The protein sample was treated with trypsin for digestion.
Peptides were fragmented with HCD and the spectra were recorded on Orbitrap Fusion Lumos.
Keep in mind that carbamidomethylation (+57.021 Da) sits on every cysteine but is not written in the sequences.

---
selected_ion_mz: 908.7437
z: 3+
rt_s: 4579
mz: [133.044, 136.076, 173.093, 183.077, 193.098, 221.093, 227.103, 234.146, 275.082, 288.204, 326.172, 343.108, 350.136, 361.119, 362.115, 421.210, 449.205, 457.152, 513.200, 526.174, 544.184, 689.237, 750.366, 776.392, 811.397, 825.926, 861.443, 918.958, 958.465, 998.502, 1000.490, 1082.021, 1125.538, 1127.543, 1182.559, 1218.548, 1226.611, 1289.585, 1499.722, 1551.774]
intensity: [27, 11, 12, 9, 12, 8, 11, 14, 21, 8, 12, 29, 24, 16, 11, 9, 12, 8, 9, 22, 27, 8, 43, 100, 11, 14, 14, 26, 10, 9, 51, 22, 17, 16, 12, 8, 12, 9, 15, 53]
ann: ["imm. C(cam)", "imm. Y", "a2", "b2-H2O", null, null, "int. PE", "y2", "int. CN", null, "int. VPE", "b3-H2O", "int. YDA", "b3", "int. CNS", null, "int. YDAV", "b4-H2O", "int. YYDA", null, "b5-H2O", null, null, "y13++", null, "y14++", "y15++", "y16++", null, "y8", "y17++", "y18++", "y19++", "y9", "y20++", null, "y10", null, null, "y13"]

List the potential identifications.
EACNSYYDAVPEVVENYMKEVSK (99%)